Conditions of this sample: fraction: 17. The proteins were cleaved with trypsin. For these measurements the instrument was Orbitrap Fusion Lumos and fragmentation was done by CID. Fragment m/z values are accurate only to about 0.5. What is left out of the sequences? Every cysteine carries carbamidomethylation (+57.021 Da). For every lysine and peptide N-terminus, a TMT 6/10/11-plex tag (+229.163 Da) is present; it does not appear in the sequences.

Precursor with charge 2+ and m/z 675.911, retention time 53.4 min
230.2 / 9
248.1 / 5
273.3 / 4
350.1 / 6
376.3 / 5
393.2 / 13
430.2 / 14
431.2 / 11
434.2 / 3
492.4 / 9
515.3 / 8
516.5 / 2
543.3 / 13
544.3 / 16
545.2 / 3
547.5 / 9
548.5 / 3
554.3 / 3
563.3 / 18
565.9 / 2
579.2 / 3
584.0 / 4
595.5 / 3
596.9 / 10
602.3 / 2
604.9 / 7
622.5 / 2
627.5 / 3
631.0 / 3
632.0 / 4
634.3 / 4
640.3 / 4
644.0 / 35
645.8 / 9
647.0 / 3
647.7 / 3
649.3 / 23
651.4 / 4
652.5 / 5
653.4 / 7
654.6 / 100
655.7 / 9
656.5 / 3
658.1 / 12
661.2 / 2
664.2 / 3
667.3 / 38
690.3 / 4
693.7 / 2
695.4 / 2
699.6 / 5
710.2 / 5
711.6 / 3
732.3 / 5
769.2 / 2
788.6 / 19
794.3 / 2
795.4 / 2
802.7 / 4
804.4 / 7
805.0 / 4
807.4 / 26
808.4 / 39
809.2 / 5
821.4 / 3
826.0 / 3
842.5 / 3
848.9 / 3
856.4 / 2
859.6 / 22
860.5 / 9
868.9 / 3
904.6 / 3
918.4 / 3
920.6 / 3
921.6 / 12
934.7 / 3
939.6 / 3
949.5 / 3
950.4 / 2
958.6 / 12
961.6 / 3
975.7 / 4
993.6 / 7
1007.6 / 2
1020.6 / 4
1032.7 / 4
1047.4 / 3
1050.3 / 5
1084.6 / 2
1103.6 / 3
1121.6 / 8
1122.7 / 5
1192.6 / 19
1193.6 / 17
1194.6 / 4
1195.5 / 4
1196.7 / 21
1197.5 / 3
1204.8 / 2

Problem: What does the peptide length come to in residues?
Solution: Its length is 8 residues.

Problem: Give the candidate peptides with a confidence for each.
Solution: YVALQNGK 98%

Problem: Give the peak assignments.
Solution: precursor-H2O^2 at 667.3 | y6 at 859.6 | y5 at 788.6 | b3 at 563.3 | y6^2 at 430.2 | b1 at 393.2 | y7 at 958.6 | b2 at 492.4 | y6 13C at 860.5 | y3 at 547.5 | b5 at 804.4 | y1 at 376.3 | b7 at 975.7 | y6-NH3 at 842.5 | y3 13C at 548.5

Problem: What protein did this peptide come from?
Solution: Serine/threonine-protein kinase MARK1 (MARK1, Q9P0L2), residues 514 to 521.

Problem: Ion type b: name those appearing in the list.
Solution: b1, b2, b3, b5 and b7.